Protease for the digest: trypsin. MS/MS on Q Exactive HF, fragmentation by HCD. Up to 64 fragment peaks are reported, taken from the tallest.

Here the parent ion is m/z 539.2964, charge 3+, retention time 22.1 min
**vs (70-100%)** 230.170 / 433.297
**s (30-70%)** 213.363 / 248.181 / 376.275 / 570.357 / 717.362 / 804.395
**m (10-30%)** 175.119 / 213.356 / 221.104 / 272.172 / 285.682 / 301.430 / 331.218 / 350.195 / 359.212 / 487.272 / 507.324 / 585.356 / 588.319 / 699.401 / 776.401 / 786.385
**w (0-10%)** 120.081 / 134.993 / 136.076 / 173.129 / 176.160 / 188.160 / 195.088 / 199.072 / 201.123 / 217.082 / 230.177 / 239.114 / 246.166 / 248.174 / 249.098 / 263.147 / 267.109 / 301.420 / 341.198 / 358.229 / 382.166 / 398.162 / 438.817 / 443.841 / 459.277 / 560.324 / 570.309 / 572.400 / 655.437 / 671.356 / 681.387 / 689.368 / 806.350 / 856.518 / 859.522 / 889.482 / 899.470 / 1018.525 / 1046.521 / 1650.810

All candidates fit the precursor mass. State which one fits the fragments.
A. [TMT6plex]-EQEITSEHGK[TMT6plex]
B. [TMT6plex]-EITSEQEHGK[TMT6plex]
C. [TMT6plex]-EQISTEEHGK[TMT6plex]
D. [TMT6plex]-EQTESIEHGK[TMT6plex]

D fits best.

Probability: 0.99
Ions assigned:
SI-CO internal	173.129
HG internal	195.088
ES-H2O internal	199.072
SI internal	201.123
ES internal	217.082
cleaved tag	230.170
EH-CO internal	239.114
EH-H2O internal	249.098
EH internal	267.109
y3²⁺	285.682
a1	331.218
y4-H2O²⁺	341.198
b1	359.212
y1	376.275
y2	433.297
a2	459.277
b2	487.272
a3	560.324
b3-H2O	570.309
y3	570.357
b3	588.319
y4-H2O	681.387
a4	689.368
y4	699.401
b4	717.362
a5	776.401
b5-H2O	786.385
b5	804.395
b6-H2O	899.470
a7	1018.525
b7	1046.521